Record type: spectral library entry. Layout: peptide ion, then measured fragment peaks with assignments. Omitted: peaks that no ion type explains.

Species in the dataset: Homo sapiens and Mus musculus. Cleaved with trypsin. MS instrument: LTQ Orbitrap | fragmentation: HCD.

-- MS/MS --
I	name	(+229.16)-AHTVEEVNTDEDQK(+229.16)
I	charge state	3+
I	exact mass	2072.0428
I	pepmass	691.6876
m/z	RA	ion
110.07	8	imm(H)
173.13	9	int(TV-CO)
183.11	9	int(TV-H2O)
188.10	6	int(NT-CO)
198.09	6	int(NT-H2O)
199.07	10	int(TD-H2O)
201.12	13	int(TV)
216.10	10	int(NT)
217.08	13	int(TD)
219.64	22	b2++
229.12	9	int(VE)
230.17	100	cleaved tag
241.08	10	int(EE-H2O)
259.09	17	int(EE)
261.15	57	b3-H2O++
270.16	67	b3++
273.21	12	a1
301.21	36	b1
310.69	21	b4-H2O++
319.69	24	b4++
358.16	7	int(VEE)
375.21	16	b5-H2O++
376.28	69	y1
384.22	73	b5++
410.27	18	a2
438.27	86	b2
439.73	19	b6-H2O++
448.74	59	b6++
486.32	8	y2-H2O
487.31	38	y2-NH3
504.33	84	y2
511.32	14	a3
521.30	38	b3-H2O
539.31	82	b3
610.39	11	a4
619.36	43	y3
638.38	41	b4
730.39	17	y4-H2O
739.43	10	a5
748.40	34	y4
767.42	56	b5
863.43	31	y5
868.47	16	a6
896.46	55	b6
964.48	17	y6
995.53	7	b7
1061.49	10	y7-NH3
1078.52	13	y7
How sure: 99%

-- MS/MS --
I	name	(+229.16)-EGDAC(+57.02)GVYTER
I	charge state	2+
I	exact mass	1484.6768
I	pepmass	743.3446
m/z	RA	ion
112.09	7	imm(R-NH3)
133.04	7	imm(C(cam))
136.08	41	imm(Y)
158.09	17	y1-NH3
175.12	86	y1
203.10	10	int(TE-CO)
218.06	6	int(C(+57.02)G)
230.17	46	cleaved tag
231.10	13	int(TE)
232.07	6	int(AC(+57.02))
237.12	6	int(YT-CO)
247.11	8	int(YT-H2O)
265.12	5	int(YT)
287.13	10	y2-NH3
289.10	10	int(AC(+57.02)G)
304.16	10	y2
317.13	15	int(C(+57.02)GV)
331.22	19	a1
359.21	20	b1
388.16	5	int(AC(+57.02)GV)
388.18	11	y3-NH3
405.21	9	y3
416.23	7	b2
531.26	78	b3
551.25	11	y4-NH3
568.27	8	y4
602.30	21	b4
724.36	14	y6
734.34	19	precursor-H2O++
762.33	30	b5
791.36	11	a6
819.35	100	b6
884.39	8	y7
890.42	40	a7
918.42	41	b7
955.43	80	y8
1070.46	5	y9
1081.48	11	b8
1127.48	27	y10
How sure: 99%

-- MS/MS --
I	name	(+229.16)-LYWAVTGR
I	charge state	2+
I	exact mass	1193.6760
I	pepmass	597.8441
m/z	RA	ion
112.09	6	imm(R-NH3)
136.08	9	imm(Y)
158.09	19	y1-NH3
159.09	10	imm(W)
175.12	35	y1
201.12	4	int(VT)
215.11	14	y2-NH3
230.17	100	cleaved tag
232.14	8	y2
258.12	7	int(WA)
315.26	30	a1
316.16	18	y3-NH3
322.15	6	int(YW-CO)
333.19	10	y3
343.25	45	b1
350.15	11	int(YW)
357.19	3	int(WAV)
415.23	4	y4-NH3
421.19	17	int(YWA)
432.26	7	y4
478.32	10	a2
503.29	13	y5
506.32	45	b2
588.84	3	precursor-H2O++
664.40	13	a3
689.37	25	y6
692.40	45	b3
735.44	8	a4
763.43	76	b4
834.50	5	a5
852.43	50	y7
862.50	23	b5
963.55	5	b6
How sure: 99%

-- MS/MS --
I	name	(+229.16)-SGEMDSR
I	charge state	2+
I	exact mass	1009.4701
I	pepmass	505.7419
m/z	RA	ion
112.09	4	imm(R-NH3)
157.11	1	y1-H2O
158.09	11	y1-NH3
175.12	19	y1
187.07	2	int(GE)
203.07	1	int(DS)
230.17	18	cleaved tag
244.14	4	y2-H2O
245.12	10	y2-NH3
247.07	1	int(MD)
262.15	100	y2
289.21	3	a1
317.20	4	b1
360.15	2	y3-NH3
374.22	4	b2
377.18	1	y3
475.27	8	a3
496.74	2	precursor-H2O++
503.27	26	b3
508.22	3	y4
606.31	5	a4
634.31	10	b4
694.28	3	y6
731.32	2	b5-H2O
749.33	42	b5
How sure: 99%